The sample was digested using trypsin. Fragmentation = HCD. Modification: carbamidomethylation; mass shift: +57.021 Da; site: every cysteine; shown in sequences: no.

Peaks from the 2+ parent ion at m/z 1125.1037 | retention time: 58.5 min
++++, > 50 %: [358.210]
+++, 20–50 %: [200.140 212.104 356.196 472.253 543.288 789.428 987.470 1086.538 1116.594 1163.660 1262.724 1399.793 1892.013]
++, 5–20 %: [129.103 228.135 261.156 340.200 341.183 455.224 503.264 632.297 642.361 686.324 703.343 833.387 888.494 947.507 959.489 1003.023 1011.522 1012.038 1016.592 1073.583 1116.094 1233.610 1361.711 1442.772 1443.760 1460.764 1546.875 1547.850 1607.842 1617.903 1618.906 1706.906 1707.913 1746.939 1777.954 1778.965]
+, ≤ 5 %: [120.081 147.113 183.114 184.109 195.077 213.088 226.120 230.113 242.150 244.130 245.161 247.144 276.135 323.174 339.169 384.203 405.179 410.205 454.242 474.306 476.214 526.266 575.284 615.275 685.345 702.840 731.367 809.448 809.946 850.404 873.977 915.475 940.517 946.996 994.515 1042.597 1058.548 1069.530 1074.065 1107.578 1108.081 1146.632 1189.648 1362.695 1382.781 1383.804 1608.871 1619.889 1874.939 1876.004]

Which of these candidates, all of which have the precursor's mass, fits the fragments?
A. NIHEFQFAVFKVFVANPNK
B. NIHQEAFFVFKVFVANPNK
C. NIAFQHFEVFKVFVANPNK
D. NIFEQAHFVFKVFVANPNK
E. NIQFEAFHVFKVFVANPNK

Option E, NIQFEAFHVFKVFVANPNK. Matched b and y fragment ions: 23 for A, 22 for B, 22 for C, 27 for D and 34 for E.

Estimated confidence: 99%
Fragment ions: 147.113 -> y1, 261.156 -> y2, 358.210 -> y3, 472.253 -> y4, 543.288 -> y5, 642.361 -> y6, 789.428 -> y7, 888.494 -> y8, 1016.592 -> y9, 1163.660 -> y10, 1262.724 -> y11, 1399.793 -> y12, 1546.875 -> y13, 1617.903 -> y14, 809.448 -> y14^2, 1746.939 -> y15, 873.977 -> y15^2, 947.507 -> y16^2, 1011.522 -> y17^2, 228.135 -> b2, 356.196 -> b3, 503.264 -> b4, 632.297 -> b5, 703.343 -> b6, 850.404 -> b7, 987.470 -> b8, 1086.538 -> b9, 1233.610 -> b10, 1361.711 -> b11, 1460.764 -> b12, 1607.842 -> b13, 1706.906 -> b14, 1777.954 -> b15, 1892.013 -> b16, 129.103 -> y1-H2O, 244.130 -> y2-NH3, 340.200 -> y3-H2O, 341.183 -> y3-NH3, 454.242 -> y4-H2O, 455.224 -> y4-NH3, 526.266 -> y5-NH3, 1146.632 -> y10-NH3, 1382.781 -> y12-NH3, 1876.004 -> y16-H2O, 1003.023 -> y17-NH3^2, 339.169 -> b3-NH3, 615.275 -> b5-NH3, 686.324 -> b6-NH3, 833.387 -> b7-NH3, 1069.530 -> b9-NH3, 1442.772 -> b12-H2O, 1443.760 -> b12-NH3, 1874.939 -> b16-NH3, 200.140 -> a2, 1058.548 -> a9, 1116.094 -> p-H2O^2, 1116.594 -> p-NH3^2, 184.109 -> internal NP-CO, 212.104 -> internal NP, 242.150 -> internal IQ, 247.144 -> internal VF, 276.135 -> internal QF, 384.203 -> internal FHV, 405.179 -> internal QFE, 474.306 -> internal VFKV, 476.214 -> internal QFEA, 120.081 -> F immonium, 809.946 -> y14^2 isotope, 1618.906 -> y14 isotope, 1707.913 -> b14 isotope, 1778.965 -> b15 isotope